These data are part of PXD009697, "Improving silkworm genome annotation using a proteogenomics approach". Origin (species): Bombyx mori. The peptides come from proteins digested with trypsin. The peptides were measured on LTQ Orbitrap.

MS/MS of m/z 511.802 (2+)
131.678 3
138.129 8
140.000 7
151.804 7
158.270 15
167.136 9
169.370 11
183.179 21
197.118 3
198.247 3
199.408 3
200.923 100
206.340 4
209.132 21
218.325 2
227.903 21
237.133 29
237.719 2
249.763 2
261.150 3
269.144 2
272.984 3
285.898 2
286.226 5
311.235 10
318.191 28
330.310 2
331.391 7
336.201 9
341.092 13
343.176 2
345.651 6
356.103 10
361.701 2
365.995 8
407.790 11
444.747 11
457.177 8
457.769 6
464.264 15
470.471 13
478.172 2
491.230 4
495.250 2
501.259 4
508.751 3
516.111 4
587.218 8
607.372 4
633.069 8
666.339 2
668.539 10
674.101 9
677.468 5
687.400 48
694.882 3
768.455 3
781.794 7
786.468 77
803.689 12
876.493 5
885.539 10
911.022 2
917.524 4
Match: HVVPASTALK - 50%
Neutral mass: 1021.589 Da
Peak identities: 687.400 y7 | 786.468 y8 | 885.539 y9 | 237.133 b2 | 336.201 b3 | 876.493 b9 | 768.455 y8-H2O | 318.191 b3-H2O